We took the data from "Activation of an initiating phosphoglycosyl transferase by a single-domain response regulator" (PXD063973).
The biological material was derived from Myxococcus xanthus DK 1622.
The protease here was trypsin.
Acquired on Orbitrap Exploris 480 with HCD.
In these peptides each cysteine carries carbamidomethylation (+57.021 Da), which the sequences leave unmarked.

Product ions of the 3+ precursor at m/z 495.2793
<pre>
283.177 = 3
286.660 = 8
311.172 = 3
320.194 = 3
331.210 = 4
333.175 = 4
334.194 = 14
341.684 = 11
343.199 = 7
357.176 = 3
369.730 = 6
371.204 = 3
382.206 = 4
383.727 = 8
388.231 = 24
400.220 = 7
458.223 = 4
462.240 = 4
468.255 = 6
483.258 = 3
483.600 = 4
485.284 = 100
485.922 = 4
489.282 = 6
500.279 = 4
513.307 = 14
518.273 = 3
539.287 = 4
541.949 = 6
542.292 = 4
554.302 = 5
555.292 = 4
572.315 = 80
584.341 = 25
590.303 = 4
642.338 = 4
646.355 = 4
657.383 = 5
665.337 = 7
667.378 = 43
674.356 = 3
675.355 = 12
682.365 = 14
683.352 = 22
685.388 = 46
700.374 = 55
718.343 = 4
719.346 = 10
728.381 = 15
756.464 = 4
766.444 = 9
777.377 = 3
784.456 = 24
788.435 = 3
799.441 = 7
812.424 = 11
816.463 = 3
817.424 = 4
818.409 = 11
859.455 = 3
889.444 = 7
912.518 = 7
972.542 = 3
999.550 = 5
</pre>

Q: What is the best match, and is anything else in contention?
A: KVGDIATVQSPGGVR (near certain)

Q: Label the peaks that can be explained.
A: 331.210 [y3+], 388.231 [y4+], 485.284 [y5+], 572.315 [y6+], 286.660 [y6++], 700.374 [y7+], 799.441 [y8+], 400.220 [b4+], 513.307 [b5+], 584.341 [b6+], 685.388 [b7+], 343.199 [b7++], 784.456 [b8+], 912.518 [b9+], 999.550 [b10+], 500.279 [b10++], 371.204 [y4-NH3+], 468.255 [y5-NH3+], 554.302 [y6-H2O+], 555.292 [y6-NH3+], 682.365 [y7-H2O+], 683.352 [y7-NH3+], 341.684 [y7-H2O++], 382.206 [b4-H2O+], 667.378 [b7-H2O+], 334.194 [b7-H2O++], 766.444 [b8-H2O+], 383.727 [b8-H2O++], 646.355 [b14-H2O++], 756.464 [a8+], 489.282 [precursor-H2O+++], 311.172 [int(PGGV)], 357.176 [int(GDIA)]

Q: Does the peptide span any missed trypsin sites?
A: The peptide has 1, after K1.

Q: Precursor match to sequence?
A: Error in ppm: +0.4 (calculated m/z 495.2791).

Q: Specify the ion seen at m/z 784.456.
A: The identity of the m/z 784.456 peak is b8+: the first 8 residues (KVGDIATV), charge 1+.